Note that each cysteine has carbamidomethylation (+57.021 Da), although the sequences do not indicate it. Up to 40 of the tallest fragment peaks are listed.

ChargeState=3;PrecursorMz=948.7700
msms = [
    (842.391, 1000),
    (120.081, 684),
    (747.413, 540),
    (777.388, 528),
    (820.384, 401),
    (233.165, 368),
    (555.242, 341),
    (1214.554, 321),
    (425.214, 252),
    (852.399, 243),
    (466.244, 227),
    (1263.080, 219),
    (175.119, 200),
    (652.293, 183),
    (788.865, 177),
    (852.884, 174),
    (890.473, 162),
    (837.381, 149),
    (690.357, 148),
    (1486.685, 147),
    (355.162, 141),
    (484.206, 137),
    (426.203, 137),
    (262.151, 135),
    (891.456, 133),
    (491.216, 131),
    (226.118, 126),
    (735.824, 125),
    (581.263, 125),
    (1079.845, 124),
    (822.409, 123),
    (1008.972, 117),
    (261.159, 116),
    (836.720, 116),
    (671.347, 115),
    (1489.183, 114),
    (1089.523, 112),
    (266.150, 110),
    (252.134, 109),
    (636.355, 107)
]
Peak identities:
- imm(F), 120.081
- y1, 175.119
- y6, 636.355
- y22^3+, 842.391
- y21^2+, 1214.554
- y22^2+, 1263.080
Sequence: ATFPPEWAQLPHHDSYDSEGPHGLR
Certainty: low

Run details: Organism: Homo sapiens. The digest was prepared with trypsin. The method of fragmentation was HCD.